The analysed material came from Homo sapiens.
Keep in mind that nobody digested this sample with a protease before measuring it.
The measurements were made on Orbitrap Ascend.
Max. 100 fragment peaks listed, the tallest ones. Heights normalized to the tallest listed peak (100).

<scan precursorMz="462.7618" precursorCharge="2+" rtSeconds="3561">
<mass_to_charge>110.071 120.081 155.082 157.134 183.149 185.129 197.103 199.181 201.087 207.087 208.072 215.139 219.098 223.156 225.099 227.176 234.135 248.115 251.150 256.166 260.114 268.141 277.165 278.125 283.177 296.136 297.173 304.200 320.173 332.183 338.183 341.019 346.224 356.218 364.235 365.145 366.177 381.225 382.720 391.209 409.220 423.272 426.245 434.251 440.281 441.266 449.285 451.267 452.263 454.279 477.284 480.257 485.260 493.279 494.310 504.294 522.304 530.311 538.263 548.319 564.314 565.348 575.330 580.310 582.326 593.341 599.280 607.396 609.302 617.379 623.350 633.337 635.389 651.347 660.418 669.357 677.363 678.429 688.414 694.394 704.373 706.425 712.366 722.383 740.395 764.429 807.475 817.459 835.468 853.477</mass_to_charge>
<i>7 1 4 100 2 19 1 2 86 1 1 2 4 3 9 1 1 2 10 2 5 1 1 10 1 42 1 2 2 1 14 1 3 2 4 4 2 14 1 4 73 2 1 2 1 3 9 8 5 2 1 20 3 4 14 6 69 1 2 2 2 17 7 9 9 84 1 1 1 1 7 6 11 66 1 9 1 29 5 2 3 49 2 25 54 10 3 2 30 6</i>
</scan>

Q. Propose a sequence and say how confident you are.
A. ALASHLIEA
Reliability: 99%

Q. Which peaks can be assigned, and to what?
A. a2 at 157.134, y2-18 at 201.087, b6 at 593.341, int LASH at 409.220, y6-18 at 651.347, y7 at 740.395, b7 at 706.425, int ASH at 296.136, b8 at 835.468, a7 at 678.429, y7-18 at 722.383, b5 at 480.257, b2 at 185.129, a6 at 565.348, int SHL at 338.183, int HL at 251.150, int ASH-18 at 278.125, y5 at 582.326, int SH at 225.099, y6 at 669.357, int SHLI at 451.267, imm(H) at 110.071, b6-18 at 575.330, y8 at 853.477, a5 at 452.263, b7-18 at 688.414, int HLI at 364.235, int HLIE at 493.279, y2 at 219.098, int HL-28 at 223.156, a8 at 807.475, b8-18 at 817.459, int LI-28 at 199.181, b3 at 256.166, int LIE at 356.218, int SHL-18 at 320.173, y5-18 at 564.314, int LI at 227.176, y3 at 332.183, int SH-18 at 207.087, b6^2 at 297.173, int SH-28 at 197.103

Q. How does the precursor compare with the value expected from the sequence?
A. Theoretical m/z = 462.7611, thus error = +1.5 ppm.

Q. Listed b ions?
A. b2, b3, b5, b6, b7 and b8.

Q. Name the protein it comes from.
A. EH domain-containing protein 2 (EHD2, Q9NZN4), residues 507 to 515.